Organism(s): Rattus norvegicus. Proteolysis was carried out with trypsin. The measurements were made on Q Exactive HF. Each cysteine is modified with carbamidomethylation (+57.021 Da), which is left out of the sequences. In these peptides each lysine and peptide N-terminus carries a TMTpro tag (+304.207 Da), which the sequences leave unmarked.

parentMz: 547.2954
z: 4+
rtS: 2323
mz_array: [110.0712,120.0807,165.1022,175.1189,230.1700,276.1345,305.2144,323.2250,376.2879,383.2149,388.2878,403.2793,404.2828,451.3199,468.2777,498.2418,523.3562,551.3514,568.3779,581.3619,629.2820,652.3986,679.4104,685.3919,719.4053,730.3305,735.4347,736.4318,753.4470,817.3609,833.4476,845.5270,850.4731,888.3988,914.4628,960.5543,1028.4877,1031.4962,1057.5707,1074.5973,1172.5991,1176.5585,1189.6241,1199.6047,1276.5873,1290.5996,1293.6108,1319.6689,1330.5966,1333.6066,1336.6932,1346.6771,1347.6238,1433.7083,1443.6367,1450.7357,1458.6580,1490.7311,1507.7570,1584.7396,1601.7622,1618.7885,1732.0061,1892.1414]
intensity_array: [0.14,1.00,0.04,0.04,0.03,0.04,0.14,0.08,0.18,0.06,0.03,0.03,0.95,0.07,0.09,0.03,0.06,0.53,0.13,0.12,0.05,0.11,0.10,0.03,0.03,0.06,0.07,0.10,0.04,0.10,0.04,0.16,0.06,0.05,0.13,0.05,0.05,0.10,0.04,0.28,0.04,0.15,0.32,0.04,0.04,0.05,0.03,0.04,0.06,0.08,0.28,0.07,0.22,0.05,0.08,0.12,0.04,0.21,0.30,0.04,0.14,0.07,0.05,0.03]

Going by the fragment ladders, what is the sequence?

The neutral mass is 2185.152 Da for the 4+ precursor at m/z 547.2954.

From a start of water plus a proton (19.018), the y ions read from the C-terminal end:
y1 451.3199: +432.3021 = K(+304.21)
y(n) 845.5270: +394.2071 = unidentified residues
y(n) 960.5543: +115.0273 = D
y(n) 1074.5973: +114.0430 = N
y(n) 1189.6241: +115.0268 = D
y(n) 1336.6932: +147.0691 = F
y(n) 1450.7357: +114.0425 = N
y(n) 1507.7570: +57.0213 = G
Difference between MH+ and the last y ion: 678.40 = unidentified residues

b series read N-terminus first; origin at a proton (1.007):
b1 404.2828: +403.2755 = V with the terminal +304.21
b2 551.3514: +147.0686 = F
b3 679.4104: +128.0590 = Q
b4 736.4318: +57.0214 = G
b5 850.4731: +114.0413 = N

Together the steps give VFQGNFDND[gap 394.2071]K, with each open stretch written as its mass.

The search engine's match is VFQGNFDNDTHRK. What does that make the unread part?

394.2071: THR, 394.208 by calculation
The whole peptide comes to 2185.153 Da, against 2185.152 measured.

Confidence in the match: 99%
Fragment assignments:
451.3199 y1
845.5270 y4
960.5543 y5
1074.5973 y6
1189.6241 y7
1336.6932 y8
1450.7357 y9
1507.7570 y10
404.2828 b1
551.3514 b2
679.4104 b3
736.4318 b4
850.4731 b5
1057.5707 y6-NH3
1172.5991 y7-NH3
1319.6689 y8-NH3
1433.7083 y9-NH3
1490.7311 y10-NH3
1618.7885 y11-NH3
719.4053 b4-NH3
833.4476 b5-NH3
376.2879 a1
523.3562 a2
276.1345 internal FQ
110.0712 H immonium
120.0807 F immonium
305.2144 tag ion
Likely co-fragmented peptide: YLATASTMDHAR, 3+, precursor 547.62. Ions: y1 175.1189, y3 383.2149, y4 498.2418, b2 581.3619, y5 629.2820, b3 652.3986, y6 730.3305, b4 753.4470, y7 817.3609, y8 888.3988